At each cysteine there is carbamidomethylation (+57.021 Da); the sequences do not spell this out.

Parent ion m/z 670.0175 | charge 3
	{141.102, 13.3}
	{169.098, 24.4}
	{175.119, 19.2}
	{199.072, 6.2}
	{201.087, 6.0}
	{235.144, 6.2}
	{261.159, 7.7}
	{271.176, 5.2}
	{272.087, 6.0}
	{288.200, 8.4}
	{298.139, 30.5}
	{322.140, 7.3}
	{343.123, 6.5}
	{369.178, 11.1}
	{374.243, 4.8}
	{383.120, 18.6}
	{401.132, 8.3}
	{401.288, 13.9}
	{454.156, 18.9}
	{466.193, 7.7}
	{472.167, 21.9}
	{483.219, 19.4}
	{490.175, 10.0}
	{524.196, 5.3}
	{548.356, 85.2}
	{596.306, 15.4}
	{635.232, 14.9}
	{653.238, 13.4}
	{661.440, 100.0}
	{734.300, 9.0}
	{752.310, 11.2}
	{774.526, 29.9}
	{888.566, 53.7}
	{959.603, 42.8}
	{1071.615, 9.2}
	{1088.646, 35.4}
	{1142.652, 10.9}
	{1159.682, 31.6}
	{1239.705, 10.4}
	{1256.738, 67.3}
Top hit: ESDSAYVPAEANLIFLIR
Assignment confidence: firm
Modified residues: none; Calculated mass: 2007.0313 Da; Mass error: -0.3 ppm; Share of listed intensity explained: 92%; Cleavages seen: 13 of 17; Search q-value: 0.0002; Residues the ladder does not order: E1-A5
Assigned peaks: y1 = 175.119, y2 = 288.200, y3 = 401.288, y4 = 548.356, y5 = 661.440, y6 = 774.526, y7 = 888.566, y8 = 959.603, y9 = 1088.646, y10 = 1159.682, y11 = 1256.738, b5 = 490.175, b6 = 653.238, b7 = 752.310, y2-NH3 = 271.176, y9-NH3 = 1071.615, y10-NH3 = 1142.652, y11-NH3 = 1239.705, b2-H2O = 199.072, b4-H2O = 401.132, b5-H2O = 472.167, b6-H2O = 635.232, b7-H2O = 734.300, internal PA-CO = 141.102, internal PA = 169.098, internal AE = 201.087, internal IF = 261.159, internal PAE = 298.139, internal SAY = 322.140, internal PAEA = 369.178, internal LIF = 374.243, internal PAEAN = 483.219, internal PAEANL = 596.306

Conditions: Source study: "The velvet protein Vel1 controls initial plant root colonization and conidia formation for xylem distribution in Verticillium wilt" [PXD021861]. Sample origin: Verticillium dahliae JR2. Sample conditions: strain: JR2; material: mycelium; medium: potato dextrose medium; time: 72 h growth; extract: GFP-Trap affinity pull-down. The proteins were cleaved with trypsin. Measurements were performed with Q Exactive HF as the instrument. These are deconvoluted peaks, so an ion of higher charge, the precursor included, can appear at its 1+ m/z.